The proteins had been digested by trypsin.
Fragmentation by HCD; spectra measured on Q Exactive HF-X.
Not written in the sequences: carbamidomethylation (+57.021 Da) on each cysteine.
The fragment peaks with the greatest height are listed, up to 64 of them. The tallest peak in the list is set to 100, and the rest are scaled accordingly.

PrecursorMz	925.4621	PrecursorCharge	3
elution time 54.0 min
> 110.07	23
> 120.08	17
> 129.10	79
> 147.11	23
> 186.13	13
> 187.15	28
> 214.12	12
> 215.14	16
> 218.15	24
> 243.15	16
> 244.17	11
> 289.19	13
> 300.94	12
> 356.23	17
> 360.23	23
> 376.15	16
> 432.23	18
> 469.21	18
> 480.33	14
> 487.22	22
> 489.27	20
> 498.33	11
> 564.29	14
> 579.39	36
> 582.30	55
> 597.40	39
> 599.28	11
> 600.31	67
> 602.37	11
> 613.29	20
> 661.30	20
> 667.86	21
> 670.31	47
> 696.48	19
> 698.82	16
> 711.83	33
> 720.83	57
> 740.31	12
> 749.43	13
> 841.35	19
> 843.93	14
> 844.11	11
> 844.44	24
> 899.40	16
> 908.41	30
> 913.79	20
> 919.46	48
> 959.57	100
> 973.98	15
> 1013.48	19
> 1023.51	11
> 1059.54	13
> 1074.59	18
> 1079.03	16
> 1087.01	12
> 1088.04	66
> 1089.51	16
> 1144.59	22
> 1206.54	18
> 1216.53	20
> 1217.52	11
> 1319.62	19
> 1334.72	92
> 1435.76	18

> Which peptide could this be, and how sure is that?
EDGGKLPEFDHNTPYDPLFIEAAAK
Confidence in the match: near certain, 99%
Not ruled out: none in contention

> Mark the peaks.
959.57  y9
1334.72  y12
129.10  y1-H2O
600.31  b6
1088.04  y19 2+
720.83  b13 2+
582.30  b6-H2O
919.46  prec-H2O 3+
670.31  b12 2+
711.83  b13-H2O 2+
908.41  b16 2+
844.44  y23 3+ 13C
218.15  y2
110.07  imm(H)
360.23  y4
147.11  y1
487.22  b5
1144.59  y20 2+
667.86  y12 2+
489.27  y5
661.30  b12-H2O 2+
613.29  b11 2+
1013.48  b18 2+
469.21  b5-H2O
1435.76  y13
1074.59  y10
120.08  imm(F)
356.23  internal GGKL
899.40  b16-H2O 2+
376.15  internal PYD
243.15  internal GGK
1079.03  y19-H2O 2+
843.93  y15 2+
186.13  internal GK
749.43  y7
289.19  y3
740.31  internal PEFDHN
1087.01  b19 2+
214.12  internal AAA
844.11  y23 3+